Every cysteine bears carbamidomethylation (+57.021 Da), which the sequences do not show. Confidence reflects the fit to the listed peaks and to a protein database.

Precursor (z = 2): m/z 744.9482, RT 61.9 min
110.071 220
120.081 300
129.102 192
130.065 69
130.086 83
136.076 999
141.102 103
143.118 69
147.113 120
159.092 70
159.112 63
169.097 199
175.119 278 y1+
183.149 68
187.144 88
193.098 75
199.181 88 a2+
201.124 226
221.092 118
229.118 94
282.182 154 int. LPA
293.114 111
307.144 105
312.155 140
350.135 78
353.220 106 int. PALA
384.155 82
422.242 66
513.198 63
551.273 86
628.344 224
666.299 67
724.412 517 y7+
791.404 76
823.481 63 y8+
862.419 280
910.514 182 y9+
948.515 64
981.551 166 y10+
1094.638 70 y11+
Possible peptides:
#1 LLPALASVPALPGNR: 0.90
Elemental formula: C68H117N19O18
Calculated monoisotopic mass: 1487.8824 Da
Mass error: -0.4 ppm
Matched intensity: 26%
Backbone bonds with an ion: 6 of 14
From protein: N-acyl-aliphatic-L-amino acid amidohydrolase (ACY1, A0A5F9DJR5)
Position in protein: 394-408
Organism: Oryctolagus cuniculus
Precursor neutral mass: 1487.882 Da
Stretches of unproven order: L1-A4, P9-N14
Likely interfering peptide: YGYEIPVDMLCK (2+), giving 147.113 y1+; 221.092 b2+; 307.144 y2+; 384.155 b3+; 513.198 b4+; 551.273 y4+; 666.299 y5+; 862.419 y7+

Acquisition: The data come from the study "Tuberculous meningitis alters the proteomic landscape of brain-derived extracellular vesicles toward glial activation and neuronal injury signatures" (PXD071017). Sampled organism(s): Oryctolagus cuniculus. Experimental condition: material: brain-derived extracellular vesicles. The protease here was trypsin. The mass spectrometer used for acquisition was Orbitrap Exploris 240.